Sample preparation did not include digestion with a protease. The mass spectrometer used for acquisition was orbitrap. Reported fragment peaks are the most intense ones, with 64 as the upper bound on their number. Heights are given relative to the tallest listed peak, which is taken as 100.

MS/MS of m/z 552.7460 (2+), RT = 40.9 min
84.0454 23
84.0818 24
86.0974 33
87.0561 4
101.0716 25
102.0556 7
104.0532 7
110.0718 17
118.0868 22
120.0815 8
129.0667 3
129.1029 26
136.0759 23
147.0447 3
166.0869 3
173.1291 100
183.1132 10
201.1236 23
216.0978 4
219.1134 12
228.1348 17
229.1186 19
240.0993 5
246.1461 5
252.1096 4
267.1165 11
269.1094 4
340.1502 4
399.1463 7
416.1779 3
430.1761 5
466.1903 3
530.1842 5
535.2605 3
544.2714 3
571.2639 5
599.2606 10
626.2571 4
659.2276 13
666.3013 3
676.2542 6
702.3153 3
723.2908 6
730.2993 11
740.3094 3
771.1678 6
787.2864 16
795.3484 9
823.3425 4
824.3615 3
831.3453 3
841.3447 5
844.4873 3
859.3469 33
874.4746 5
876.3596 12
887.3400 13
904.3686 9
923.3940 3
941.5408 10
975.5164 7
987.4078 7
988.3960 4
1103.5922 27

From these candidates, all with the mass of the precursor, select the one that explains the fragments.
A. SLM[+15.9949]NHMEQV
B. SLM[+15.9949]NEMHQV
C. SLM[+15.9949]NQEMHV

Select A (SLM[+15.9949]NHMEQV). Totals of matched b and y ions: 9 for A, 7 for B and 4 for C.

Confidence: high, 98%
Identified fragments:
  173.1291 a2+
  86.0974 imm. L/I
  859.3469 b7+
  101.0716 imm. Q
  201.1236 b2+
  84.0454 imm. E-H2O
  118.0868 y1+
  229.1186 y2-NH3+
  228.1348 y2-H2O+
  110.0718 imm. H
  887.3400 y7-NH3+
  730.2993 b6+
  183.1132 b2-H2O+
  599.2606 b5+
  904.3686 y7+
  795.3484 b7-CH4SO+
  987.4078 b8+
  399.1463 int M[+15.9949]NH
  102.0556 imm. E
  104.0532 imm. M
  530.1842 int M[+15.9949]NHM
  246.1461 y2+
  571.2639 a5+
  430.1761 b7++
  841.3447 b7-H2O+
  87.0561 imm. N
  252.1096 int NH
  269.1094 int HM
  626.2571 y5-NH3+
  740.3094 y6-NH3+
  535.2605 b5-CH4SO+
  666.3013 b6-CH4SO+